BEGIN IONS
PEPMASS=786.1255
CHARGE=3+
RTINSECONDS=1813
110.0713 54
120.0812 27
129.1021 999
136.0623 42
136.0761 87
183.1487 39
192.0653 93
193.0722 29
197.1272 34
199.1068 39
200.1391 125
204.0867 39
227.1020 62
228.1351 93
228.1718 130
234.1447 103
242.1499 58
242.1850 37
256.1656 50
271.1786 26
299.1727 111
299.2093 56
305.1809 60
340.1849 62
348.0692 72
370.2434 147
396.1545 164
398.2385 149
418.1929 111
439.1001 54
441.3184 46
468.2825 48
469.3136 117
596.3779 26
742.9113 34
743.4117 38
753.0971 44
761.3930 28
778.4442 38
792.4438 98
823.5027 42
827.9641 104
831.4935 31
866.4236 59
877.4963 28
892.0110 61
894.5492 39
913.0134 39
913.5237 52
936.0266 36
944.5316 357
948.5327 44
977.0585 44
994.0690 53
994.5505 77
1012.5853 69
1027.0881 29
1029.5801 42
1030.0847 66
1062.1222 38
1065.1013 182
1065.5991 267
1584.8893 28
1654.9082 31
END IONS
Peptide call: VKAAVPELKKNIAKGEEFVAKS
Match probability: 90%
Mods: none; Elemental formula: C107H182N28O31; Error: +0.9 ppm; Protein match: Malate dehydrogenase, mitochondrial (LOC103509286, A0A3Q0IXQ7); Protein's organism: Diaphorina citri
What each peak is: {"y2": 234.1447, "y3": 305.1809, "y8": 866.4236, "y15++": 831.4935, "y17++": 944.5316, "y18++": 994.0690, "y19++": 1029.5801, "y20++": 1065.1013, "y21+++": 753.0971, "b2": 228.1718, "b3": 299.2093, "b4": 370.2434, "b5": 469.3136, "b18++": 977.0585, "b20++": 1062.1222, "y17-NH3++": 936.0266, "a5": 441.3184, "internal-AAV": 242.1499, "internal-KAA": 271.1786, "internal-NIA": 299.1727, "internal-PEL": 340.1849, "internal-PELK": 468.2825, "internal-PELKK": 596.3779, "imm F": 120.0812, "y19++ isotope": 1030.0847, "y20++ isotope": 1065.5991}

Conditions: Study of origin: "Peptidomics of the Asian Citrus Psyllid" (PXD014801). The sample was prepared from Diaphorina citri. Peptides extracted with phenol, chloroform/methanol or TCA/acetone methods, separated by centrifugal ultrafiltration, desalted, and analysed by high-resolution LC-MS/MS on an Orbitrap Fusion Lumos. Sample preparation did not include digestion with a protease. Acquisition instrument: Orbitrap Fusion Lumos.